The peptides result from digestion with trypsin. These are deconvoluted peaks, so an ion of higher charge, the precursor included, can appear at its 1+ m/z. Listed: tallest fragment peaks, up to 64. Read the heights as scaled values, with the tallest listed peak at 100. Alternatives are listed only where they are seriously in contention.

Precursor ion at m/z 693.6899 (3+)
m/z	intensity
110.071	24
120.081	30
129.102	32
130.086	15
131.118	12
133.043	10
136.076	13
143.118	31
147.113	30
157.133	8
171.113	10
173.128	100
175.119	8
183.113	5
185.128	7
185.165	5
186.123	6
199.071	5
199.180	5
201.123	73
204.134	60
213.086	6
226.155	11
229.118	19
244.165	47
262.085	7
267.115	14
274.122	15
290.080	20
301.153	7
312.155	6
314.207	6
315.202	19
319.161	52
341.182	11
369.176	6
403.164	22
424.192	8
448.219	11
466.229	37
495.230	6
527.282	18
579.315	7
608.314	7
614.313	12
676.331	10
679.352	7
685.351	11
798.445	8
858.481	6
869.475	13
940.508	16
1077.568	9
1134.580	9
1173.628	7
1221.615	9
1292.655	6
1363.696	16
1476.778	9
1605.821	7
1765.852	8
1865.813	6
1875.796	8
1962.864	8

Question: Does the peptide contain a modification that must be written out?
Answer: Yes. What should be reported: carbamidomethylation on C4.

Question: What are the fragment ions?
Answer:
immonium H: 110.07
y(1)-H2O: 129.10
y(1)-NH3: 130.09
immonium C(cam): 133.04
y(1): 147.11
internal LA-CO: 157.13
a(2): 173.13
b(2)-H2O: 183.11
internal LA: 185.13
b(2): 201.12
internal PD: 213.09
y(2)-H2O: 226.16
y(2): 244.17
internal C[+57.0215]E-CO: 262.09
internal LC[+57.0215]: 274.12
internal C[+57.0215]E: 290.08
b(3): 314.21
y(3): 315.20
internal LC[+57.0215]E: 403.16
y(5): 527.28
y(6): 614.31
y(7): 685.35
y(9): 869.48
y(10): 940.51
y(11): 1077.57
y(12): 1134.58
y(13): 1221.62
y(14): 1292.66
y(15): 1363.70
y(16): 1476.78
y(17): 1605.82
y(18): 1765.85

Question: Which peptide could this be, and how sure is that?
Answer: SLLC[+57.0215]ELAASGHAALASPDAPK - 0.99

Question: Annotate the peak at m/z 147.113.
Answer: Peak m/z 147.113 -> y(1): the last residue (K), charge 1+.